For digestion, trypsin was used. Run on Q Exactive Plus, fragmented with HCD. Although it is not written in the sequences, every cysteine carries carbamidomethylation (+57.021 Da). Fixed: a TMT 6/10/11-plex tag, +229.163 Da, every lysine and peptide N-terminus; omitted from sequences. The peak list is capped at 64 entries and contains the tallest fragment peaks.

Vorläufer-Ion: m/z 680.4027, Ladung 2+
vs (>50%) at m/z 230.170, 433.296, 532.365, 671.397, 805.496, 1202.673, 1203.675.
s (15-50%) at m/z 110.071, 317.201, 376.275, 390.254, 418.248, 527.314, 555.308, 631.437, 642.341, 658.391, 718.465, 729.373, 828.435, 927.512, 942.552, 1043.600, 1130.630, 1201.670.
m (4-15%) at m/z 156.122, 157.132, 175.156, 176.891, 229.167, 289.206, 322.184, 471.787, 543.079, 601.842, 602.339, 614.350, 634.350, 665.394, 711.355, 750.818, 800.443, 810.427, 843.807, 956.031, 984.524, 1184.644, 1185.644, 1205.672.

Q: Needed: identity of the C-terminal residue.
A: Lysine, K.

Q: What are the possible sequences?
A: STHSSVVGK (0.99)

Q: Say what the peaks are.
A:
y(1)	376.275
y(2)	433.296
y(3)	532.365
y(4)	631.437
y(5)	718.465
y(6)	805.496
y(7)	942.552
y(7)++	471.787
y(8)	1043.600
b(1)	317.201
b(2)	418.248
b(3)	555.308
b(4)	642.341
b(5)	729.373
b(6)	828.435
b(7)	927.512
b(8)	984.524
b(5)-H2O	711.355
b(6)-H2O	810.427
a(1)	289.206
a(2)	390.254
a(3)	527.314
a(6)	800.443
precursor-H2O++	671.397
immonium H	110.071
tag ion	230.170

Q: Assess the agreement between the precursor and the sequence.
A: The calculated value is m/z 680.4035, and the resulting error is -1.1 ppm.

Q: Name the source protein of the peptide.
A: Protein-glutamine gamma-glutamyltransferase 2 (TGM2, Q01841), residues 416 to 424 (not unique: other genes encoding it, 1).

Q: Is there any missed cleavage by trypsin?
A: There are none.